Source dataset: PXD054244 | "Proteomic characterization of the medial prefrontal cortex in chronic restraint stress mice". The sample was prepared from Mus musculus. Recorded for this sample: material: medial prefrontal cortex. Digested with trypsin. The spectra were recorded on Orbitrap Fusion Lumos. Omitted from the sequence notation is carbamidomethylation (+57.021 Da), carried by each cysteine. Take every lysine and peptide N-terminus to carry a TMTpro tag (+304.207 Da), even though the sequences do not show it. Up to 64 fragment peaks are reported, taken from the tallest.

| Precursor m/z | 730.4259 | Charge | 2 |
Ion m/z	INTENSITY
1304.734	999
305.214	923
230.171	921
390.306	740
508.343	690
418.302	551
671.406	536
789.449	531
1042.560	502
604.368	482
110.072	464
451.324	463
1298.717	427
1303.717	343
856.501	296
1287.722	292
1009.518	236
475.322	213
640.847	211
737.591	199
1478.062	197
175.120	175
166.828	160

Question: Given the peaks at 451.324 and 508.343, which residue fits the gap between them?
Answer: The gap comes to 57.019. The residue that fits is glycine (G), residue mass 57.021.

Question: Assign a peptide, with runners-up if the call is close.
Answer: IGEGQYGK
Conf.: very high, 99%
Other contenders: none found

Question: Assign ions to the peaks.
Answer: 390.306 is a1; 418.302 is b1; 451.324 is y1; 475.322 is b2; 508.343 is y2; 604.368 is b3; 671.406 is y3; 789.449 is b5; 856.501 is y5; 1009.518 is b7; 1042.560 is y7

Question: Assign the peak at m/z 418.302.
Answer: At m/z 418.302: b1, corresponding to the first residue (I), charge 1+.

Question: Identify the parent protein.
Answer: Mitogen-activated protein kinase kinase kinase 4 (Map3k4, O08648), residues 1338 to 1345 (not unique: other genes encoding it, 1).

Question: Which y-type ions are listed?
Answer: y1, y2, y3, y5 and y7.

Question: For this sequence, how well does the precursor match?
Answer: The error is +3.1 ppm, given a calculated m/z of 730.4237.